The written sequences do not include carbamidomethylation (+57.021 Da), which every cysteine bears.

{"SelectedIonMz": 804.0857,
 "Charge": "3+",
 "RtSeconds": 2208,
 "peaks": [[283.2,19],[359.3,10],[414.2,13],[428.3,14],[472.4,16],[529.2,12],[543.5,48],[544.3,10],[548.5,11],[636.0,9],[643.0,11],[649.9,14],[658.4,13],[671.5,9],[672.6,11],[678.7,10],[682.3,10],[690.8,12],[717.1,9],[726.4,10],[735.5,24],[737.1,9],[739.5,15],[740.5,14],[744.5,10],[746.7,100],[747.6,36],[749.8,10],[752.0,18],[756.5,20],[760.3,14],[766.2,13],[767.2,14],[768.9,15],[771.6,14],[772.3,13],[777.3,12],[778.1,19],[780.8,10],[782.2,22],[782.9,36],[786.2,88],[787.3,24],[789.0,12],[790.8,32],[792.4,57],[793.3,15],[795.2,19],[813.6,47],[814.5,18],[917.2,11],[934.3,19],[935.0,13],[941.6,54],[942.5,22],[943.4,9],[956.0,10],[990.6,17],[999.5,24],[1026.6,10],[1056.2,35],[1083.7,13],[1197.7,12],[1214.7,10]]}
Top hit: DGKLDNQHTSTGSQQGNVALLAR (near certain, 99%)
Modifications: none | Calculated mass: 2409.1997 Da | Matched intensity: 31% | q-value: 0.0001
Ions assigned: y3 at 359.3 | y4 at 472.4 | y5 at 543.5 | y7 at 756.5 | y8 at 813.6 | y9 at 941.6 | y15^2 at 752.0 | b4 at 414.2 | b5 at 529.2 | b7 at 771.6 | b11 at 1197.7 | b13^2 at 671.5 | b14^2 at 735.5 | b20^2 at 1026.6 | y7-17 at 739.5 | b3-18 at 283.2 | b14-18^2 at 726.4 | y5+i at 544.3 | y8+i at 814.5 | y9+i at 942.5

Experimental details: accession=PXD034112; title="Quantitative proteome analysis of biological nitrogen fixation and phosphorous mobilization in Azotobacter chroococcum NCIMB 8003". Sample details: organism: Azotobacter chroococcum; strain: NCIMB 8003; material: cells. Proteolytic enzyme: trypsin. Spectra were recorded on Orbitrap Fusion using CID fragmentation. Expect fragment mass errors of up to 0.5 m/z.